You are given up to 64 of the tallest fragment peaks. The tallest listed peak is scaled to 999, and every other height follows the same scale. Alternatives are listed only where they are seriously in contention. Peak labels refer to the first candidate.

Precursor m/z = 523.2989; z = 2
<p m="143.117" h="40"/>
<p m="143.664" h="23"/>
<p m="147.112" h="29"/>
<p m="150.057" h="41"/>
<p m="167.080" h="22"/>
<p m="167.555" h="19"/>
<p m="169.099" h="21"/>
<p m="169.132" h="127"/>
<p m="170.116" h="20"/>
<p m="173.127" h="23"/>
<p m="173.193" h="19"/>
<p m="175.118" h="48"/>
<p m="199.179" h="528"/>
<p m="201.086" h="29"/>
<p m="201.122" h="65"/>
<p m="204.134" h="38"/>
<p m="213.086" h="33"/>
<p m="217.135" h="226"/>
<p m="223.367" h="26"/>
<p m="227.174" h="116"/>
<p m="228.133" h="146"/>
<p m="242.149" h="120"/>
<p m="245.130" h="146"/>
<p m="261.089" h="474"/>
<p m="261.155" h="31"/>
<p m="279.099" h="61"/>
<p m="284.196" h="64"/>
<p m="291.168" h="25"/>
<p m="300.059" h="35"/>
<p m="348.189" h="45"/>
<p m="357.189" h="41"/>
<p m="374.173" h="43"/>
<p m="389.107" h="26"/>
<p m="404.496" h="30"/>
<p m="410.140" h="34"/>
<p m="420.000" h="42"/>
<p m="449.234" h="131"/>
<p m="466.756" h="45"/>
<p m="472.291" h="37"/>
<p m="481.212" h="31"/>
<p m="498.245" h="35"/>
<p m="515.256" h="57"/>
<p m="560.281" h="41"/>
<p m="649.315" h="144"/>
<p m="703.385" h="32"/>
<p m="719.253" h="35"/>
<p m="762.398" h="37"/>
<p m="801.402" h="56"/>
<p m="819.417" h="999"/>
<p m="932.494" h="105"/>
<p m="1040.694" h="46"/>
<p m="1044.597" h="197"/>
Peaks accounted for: 147.112 y(1), 199.179 a(2), 201.086 internal-AE, 204.134 y(2), 227.174 b(2), 242.149 internal-GLA, 284.196 b(3), 291.168 y(3), 348.189 y(4), 449.234 y(5), 466.756 y(10)^2, 649.315 y(7), 762.398 y(8), 801.402 y(9)-H2O, 819.417 y(9), 932.494 y(10)
Candidates, best first:
* IIGLAETGSGK (0.99)
PTMs: none
Elemental formula: C45H80N12O16
Share of listed intensity explained: 51%
Bond coverage: 9 of 10
Protein's organism: Homo sapiens
Peptide ends: one end was not made by the enzyme

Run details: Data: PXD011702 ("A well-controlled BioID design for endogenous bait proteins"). Sample origin: Homo sapiens. Experimental condition: strain: HCT116; material: cells; treatment: doxorubicin and biotin; dose: doxorubicin 1 µM; biotin 50 µM; time: 24 h; medium: McCoy's 5A with dialyzed FBS; extract: streptavidin enrichment of biotinylated proteins. Cleaved with trypsin. The instrument in this experiment was Q Exactive. Where isotope peaks gave a fragment's charge, it was converted to its singly charged m/z.